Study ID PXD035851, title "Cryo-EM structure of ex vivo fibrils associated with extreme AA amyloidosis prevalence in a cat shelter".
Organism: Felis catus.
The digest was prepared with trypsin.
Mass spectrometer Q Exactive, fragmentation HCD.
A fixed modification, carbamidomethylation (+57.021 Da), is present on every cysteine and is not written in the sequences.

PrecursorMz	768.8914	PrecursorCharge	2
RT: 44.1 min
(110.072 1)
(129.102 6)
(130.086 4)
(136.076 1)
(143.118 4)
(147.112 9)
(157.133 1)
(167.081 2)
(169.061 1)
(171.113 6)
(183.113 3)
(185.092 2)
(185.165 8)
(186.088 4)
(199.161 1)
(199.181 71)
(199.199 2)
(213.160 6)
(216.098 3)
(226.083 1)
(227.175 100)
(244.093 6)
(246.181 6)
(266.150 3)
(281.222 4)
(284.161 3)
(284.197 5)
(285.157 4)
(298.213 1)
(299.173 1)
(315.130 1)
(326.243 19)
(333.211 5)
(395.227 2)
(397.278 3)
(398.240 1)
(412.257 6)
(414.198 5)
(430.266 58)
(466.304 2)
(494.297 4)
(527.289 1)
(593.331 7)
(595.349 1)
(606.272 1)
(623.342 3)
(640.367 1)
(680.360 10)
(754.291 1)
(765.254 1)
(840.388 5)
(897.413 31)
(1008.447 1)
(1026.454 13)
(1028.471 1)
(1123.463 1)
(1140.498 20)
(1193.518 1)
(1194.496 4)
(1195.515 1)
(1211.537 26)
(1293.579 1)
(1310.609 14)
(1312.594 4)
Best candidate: ILVANEGCSYPSVK
P(correct): 99%
Lower-ranked matches: none found
Monoisotopic mass: 1535.7654 Da | Explained intensity: 94% | Cleavages seen: 12 of 13 | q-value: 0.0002 | From protein: von Willebrand factor (VWF, A0ABI7ZWC1) | Location: 978-991 | Organism: Felis catus | Observed mass: 1535.768 Da
Peak labels:
(110.072 1) = none
(129.102 6) = y1-H2O+
(130.086 4) = y1-NH3+
(136.076 1) = imm Y
(143.118 4) = internal VA-CO
(147.112 9) = y1+
(157.133 1) = none
(167.081 2) = internal PS-H2O
(169.061 1) = none
(171.113 6) = internal VA
(183.113 3) = none
(185.092 2) = internal PS
(185.165 8) = internal LV-CO
(186.088 4) = internal AN
(199.161 1) = none
(199.181 71) = a2+
(199.199 2) = none
(213.160 6) = internal LV
(216.098 3) = internal NE-CO
(226.083 1) = internal NE-H2O
(227.175 100) = b2+
(244.093 6) = internal NE
(246.181 6) = y2+
(266.150 3) = internal PSV-H2O
(281.222 4) = none
(284.161 3) = internal PSV
(284.197 5) = internal LVA
(285.157 4) = internal VAN
(298.213 1) = none
(299.173 1) = none
(315.130 1) = internal ANE
(326.243 19) = b3+
(333.211 5) = y3+
(395.227 2) = none
(397.278 3) = b4+
(398.240 1) = internal LVAN
(412.257 6) = y4-H2O+
(414.198 5) = internal VANE
(430.266 58) = y4+
(466.304 2) = none
(494.297 4) = b5-NH3+
(527.289 1) = none
(593.331 7) = y5+
(595.349 1) = none
(606.272 1) = y11++
(623.342 3) = b6-NH3+
(640.367 1) = b6+
(680.360 10) = y6+
(754.291 1) = none
(765.254 1) = none
(840.388 5) = y7+
(897.413 31) = y8+
(1008.447 1) = y9-H2O+
(1026.454 13) = y9+
(1028.471 1) = none
(1123.463 1) = y10-NH3+
(1140.498 20) = y10+
(1193.518 1) = y11-H2O+
(1194.496 4) = none
(1195.515 1) = none
(1211.537 26) = y11+
(1293.579 1) = y12-NH3+
(1310.609 14) = y12+
(1312.594 4) = none